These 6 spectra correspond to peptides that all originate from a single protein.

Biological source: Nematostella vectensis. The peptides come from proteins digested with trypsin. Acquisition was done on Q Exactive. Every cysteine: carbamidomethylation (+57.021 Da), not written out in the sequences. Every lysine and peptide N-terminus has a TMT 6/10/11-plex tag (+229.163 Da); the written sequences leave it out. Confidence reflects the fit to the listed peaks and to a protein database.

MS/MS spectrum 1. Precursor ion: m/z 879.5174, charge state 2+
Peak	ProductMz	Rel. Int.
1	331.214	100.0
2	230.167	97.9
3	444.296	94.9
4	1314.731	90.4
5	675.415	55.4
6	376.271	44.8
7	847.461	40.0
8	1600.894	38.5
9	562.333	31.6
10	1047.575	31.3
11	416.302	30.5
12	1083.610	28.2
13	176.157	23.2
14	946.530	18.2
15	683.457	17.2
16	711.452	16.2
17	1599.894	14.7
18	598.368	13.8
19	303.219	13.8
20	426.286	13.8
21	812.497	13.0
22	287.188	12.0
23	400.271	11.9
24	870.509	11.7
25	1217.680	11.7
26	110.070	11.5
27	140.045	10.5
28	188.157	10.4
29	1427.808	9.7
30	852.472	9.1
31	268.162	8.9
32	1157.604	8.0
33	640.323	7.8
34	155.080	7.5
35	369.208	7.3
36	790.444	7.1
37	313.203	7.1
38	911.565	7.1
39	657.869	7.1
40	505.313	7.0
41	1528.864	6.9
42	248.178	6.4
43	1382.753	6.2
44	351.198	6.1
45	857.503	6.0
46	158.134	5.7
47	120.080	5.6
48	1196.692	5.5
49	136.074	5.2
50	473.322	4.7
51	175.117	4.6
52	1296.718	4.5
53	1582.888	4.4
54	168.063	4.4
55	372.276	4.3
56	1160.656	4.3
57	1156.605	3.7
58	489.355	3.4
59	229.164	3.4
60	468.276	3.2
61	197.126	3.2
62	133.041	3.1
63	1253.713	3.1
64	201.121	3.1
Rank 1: TLPGITVGDIGEK, 0.99
Fragment assignments: 331.214 b1, 230.167 intact tag, 444.296 b2, 1314.731 y11, 675.415 y4, 376.271 y1, 847.461 y6, 562.333 y3, 1047.575 y8, 416.302 a2, 1083.610 b9, 946.530 y7, 683.457 a5, 711.452 b5, 598.368 b4, 303.219 a1, 426.286 b2-H2O, 812.497 b6, 870.509 prec-H2O++, 1217.680 y10, 1427.808 y12, 268.162 internal-LPG, 155.080 internal-PG, 369.208 internal-PGIT, 790.444 y5, 911.565 b7, 657.869 y11++, 505.313 y2, 1382.753 b12, 1196.692 b10, 1296.718 y11-H2O, 1160.656 y9, 468.276 internal-PGITV, 1253.713 b11, 201.121 internal-TV

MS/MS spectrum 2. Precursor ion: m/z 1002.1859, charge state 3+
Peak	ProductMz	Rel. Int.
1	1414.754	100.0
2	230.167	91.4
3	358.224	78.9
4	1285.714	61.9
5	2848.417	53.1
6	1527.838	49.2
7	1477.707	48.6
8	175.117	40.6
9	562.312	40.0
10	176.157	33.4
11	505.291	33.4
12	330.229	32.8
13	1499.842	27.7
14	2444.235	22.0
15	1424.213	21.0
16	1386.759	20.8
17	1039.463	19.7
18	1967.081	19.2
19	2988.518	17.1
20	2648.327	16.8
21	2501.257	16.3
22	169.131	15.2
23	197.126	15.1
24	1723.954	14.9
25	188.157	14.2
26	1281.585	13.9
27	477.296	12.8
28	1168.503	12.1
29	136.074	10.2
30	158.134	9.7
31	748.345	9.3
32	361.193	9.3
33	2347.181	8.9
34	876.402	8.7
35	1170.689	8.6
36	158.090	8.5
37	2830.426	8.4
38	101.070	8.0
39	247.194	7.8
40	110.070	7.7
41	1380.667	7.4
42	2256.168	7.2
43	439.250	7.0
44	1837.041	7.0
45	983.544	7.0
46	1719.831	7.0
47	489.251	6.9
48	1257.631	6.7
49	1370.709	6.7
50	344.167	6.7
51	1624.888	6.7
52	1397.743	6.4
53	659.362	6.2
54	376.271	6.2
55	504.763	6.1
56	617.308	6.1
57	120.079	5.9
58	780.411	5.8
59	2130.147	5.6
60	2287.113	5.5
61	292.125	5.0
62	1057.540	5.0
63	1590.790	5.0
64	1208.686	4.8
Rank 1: QFGPPGKDEIPVLEYQMQQWR, 0.90
Fragment assignments: 1414.754 b9, 230.167 intact tag, 358.224 b1, 1285.714 b8, 1527.838 b10, 1477.707 y11, 175.117 y1, 562.312 b3, 505.291 b2, 330.229 a1, 1499.842 a10, 1386.759 a9, 1039.463 y7, 169.131 internal-PV-CO, 197.126 internal-PV, 1723.954 b12, 1281.585 y9, 477.296 a2, 1168.503 y8, 136.074 imm. Y, 748.345 y5, 361.193 y2, 876.402 y6, 1170.689 b7, 158.090 y1-NH3, 2830.426 b20, 101.070 imm. Q, 1380.667 y10, 439.250 internal-EIPV, 1837.041 b13, 983.544 b14++, 1719.831 y13, 489.251 y3, 344.167 y2-NH3, 1624.888 b11, 659.362 b4, 617.308 y4, 120.079 imm. F, 292.125 internal-YQ, 1590.790 y12

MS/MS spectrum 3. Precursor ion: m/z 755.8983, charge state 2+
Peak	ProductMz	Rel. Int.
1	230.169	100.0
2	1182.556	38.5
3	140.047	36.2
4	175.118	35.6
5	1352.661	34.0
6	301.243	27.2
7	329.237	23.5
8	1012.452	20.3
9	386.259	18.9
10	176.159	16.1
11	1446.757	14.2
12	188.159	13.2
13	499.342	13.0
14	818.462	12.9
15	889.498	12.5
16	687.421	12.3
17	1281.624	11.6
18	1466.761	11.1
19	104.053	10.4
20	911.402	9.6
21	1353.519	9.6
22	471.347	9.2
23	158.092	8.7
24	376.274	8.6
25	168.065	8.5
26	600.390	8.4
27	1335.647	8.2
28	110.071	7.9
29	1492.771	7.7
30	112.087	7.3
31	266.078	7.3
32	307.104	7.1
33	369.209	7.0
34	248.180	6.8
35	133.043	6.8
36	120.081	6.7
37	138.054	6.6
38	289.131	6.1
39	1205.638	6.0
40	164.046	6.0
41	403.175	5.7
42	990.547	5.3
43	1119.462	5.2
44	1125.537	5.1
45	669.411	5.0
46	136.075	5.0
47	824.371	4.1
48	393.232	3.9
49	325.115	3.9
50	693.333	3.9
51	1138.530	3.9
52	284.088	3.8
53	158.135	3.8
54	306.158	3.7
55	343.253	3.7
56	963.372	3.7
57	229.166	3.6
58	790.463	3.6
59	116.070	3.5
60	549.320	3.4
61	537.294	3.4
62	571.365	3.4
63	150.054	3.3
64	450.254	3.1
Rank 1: VGITSMATTNMR, 0.99
Fragment assignments: 230.169 intact tag, 1182.556 y11, 175.118 y1, 301.243 a1, 329.237 b1, 1012.452 y9, 386.259 b2, 499.342 b3, 818.462 b6, 889.498 b7, 687.421 b5, 104.053 imm. M, 911.402 y8, 471.347 a3, 158.092 y1-NH3, 600.390 b4, 112.087 imm. R-NH3, 289.131 y2-NH3, 1205.638 b10, 403.175 y3-NH3, 990.547 b8, 1125.537 y10, 669.411 b5-H2O, 824.371 y7, 693.333 y6, 306.158 y2, 790.463 a6

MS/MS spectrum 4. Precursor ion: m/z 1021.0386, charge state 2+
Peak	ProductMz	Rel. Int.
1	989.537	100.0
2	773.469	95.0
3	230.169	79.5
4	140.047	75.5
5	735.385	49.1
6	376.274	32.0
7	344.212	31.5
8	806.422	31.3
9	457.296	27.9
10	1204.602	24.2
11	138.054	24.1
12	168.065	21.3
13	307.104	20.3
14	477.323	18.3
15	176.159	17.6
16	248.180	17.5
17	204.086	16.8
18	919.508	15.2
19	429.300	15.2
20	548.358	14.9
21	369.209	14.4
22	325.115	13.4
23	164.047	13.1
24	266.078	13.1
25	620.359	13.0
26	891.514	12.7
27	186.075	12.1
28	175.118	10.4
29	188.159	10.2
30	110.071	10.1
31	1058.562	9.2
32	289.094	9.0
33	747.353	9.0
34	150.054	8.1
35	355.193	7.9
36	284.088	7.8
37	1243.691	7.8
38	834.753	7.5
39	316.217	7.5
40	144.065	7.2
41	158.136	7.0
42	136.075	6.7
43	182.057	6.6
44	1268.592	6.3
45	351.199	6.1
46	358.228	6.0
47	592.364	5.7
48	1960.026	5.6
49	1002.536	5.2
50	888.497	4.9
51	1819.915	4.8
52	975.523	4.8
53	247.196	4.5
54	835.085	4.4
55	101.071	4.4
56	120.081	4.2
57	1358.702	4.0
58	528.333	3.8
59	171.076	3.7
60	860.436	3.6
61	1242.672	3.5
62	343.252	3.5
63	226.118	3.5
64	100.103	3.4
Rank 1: NLYDAIM(+15.99)SDPQATK, 0.99
Fragment assignments: 773.469 y5, 230.169 intact tag, 735.385 b4, 376.274 y1, 344.212 b1, 806.422 b5, 457.296 b2, 1204.602 b9-CH4SO, 477.323 y2, 919.508 b6, 429.300 a2, 548.358 y3, 620.359 b3, 891.514 a6, 1058.562 y8-CH4SO, 316.217 a1, 136.075 imm. Y, 1268.592 b9, 592.364 a3, 1002.536 b7-CH4SO, 888.497 y6, 975.523 y7, 101.071 imm. Q

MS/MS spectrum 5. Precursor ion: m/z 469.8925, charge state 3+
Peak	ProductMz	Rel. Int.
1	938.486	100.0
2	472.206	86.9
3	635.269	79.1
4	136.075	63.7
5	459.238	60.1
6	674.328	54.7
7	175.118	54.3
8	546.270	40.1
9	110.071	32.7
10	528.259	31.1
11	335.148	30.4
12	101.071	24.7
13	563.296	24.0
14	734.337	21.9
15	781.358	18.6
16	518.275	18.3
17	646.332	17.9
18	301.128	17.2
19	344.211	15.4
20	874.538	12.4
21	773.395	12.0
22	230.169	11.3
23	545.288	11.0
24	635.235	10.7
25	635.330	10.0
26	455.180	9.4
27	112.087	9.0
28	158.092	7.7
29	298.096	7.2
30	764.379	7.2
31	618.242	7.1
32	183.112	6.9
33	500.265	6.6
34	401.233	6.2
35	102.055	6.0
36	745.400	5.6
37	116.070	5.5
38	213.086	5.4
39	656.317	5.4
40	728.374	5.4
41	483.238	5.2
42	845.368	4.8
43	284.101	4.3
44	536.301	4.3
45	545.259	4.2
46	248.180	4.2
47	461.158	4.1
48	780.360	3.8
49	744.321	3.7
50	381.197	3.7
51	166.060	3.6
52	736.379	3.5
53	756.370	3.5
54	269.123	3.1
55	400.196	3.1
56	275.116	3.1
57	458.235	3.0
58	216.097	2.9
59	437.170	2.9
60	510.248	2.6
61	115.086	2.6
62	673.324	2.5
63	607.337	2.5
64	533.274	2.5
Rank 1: NDSQVYHCR, 0.99
Fragment assignments: 472.206 y3, 635.269 y4, 136.075 imm. Y, 459.238 b2, 674.328 b4, 175.118 y1, 546.270 b3, 110.071 imm. H, 528.259 b3-H2O, 335.148 y2, 101.071 imm. Q, 734.337 y5, 518.275 a3, 646.332 a4, 301.128 internal-YH, 344.211 b1, 773.395 b5, 230.169 intact tag, 455.180 y3-NH3, 112.087 imm. R-NH3, 158.092 y1-NH3, 298.096 internal-HC, 618.242 y4-NH3, 745.400 a5, 656.317 b4-H2O, 845.368 y6-NH3, 461.158 internal-YHC, 756.370 b5-NH3, 400.196 internal-VYH, 216.097 internal-SQ

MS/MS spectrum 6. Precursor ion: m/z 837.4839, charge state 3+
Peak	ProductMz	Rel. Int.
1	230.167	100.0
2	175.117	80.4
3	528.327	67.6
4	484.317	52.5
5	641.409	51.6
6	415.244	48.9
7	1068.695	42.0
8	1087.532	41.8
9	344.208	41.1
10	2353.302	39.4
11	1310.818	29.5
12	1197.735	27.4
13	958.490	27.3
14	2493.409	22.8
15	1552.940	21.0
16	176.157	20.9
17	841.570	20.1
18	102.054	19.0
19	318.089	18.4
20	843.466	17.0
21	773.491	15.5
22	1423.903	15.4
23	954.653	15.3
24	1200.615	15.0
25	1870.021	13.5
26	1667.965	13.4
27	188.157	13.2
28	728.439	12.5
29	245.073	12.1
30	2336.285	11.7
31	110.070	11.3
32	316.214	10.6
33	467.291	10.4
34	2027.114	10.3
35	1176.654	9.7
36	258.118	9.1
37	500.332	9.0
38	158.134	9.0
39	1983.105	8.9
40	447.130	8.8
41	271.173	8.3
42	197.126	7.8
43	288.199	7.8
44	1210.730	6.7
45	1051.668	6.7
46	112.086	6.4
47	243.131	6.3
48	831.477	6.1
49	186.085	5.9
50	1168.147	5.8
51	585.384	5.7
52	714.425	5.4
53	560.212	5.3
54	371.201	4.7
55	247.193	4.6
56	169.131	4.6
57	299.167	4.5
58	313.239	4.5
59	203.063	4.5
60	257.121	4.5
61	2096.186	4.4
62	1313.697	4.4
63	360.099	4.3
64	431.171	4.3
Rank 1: NALISDDEILENLKPVLR, 0.99
Fragment assignments: 230.167 intact tag, 175.117 y1, 528.327 b3, 484.317 y4, 641.409 b4, 415.244 b2, 1068.695 y7, 1087.532 b8, 344.208 b1, 1310.818 y9, 1197.735 y8, 958.490 b7, 1552.940 y11, 841.570 y5, 102.054 imm. E, 318.089 internal-SDD, 843.466 b6, 1423.903 y10, 954.653 y6, 1200.615 b9, 1870.021 y14, 1667.965 y12, 728.439 b5, 245.073 internal-DE, 316.214 a1, 467.291 y4-NH3, 2027.114 b14, 500.332 a3, 1983.105 y15, 447.130 internal-SDDE, 271.173 y2-NH3, 197.126 internal-PV, 288.199 y2, 1051.668 y7-NH3, 112.086 imm. R-NH3, 243.131 internal-EI, 831.477 prec-H2O+++, 585.384 internal-NLK, 714.425 internal-ENLK, 169.131 internal-PV-CO, 203.063 internal-SD, 2096.186 y16, 1313.697 b10, 360.099 internal-DDE, 431.171 internal-ISDD

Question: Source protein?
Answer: Acyl-coenzyme A oxidase (NEMVEDRAFT_v1g237514, A7STV6).

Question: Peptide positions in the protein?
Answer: TLPGITVGDIGEK (238-250), VGITSMATTNMR (309-320), QFGPPGKDEIPVLEYQMQQWR (335-355), NDSQVYHCR (547-555), NALISDDEILENLKPVLR (572-589), NLYDAIMSDPQATK (665-678).

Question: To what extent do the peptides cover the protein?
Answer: 13%, that is 87 of 695 residues.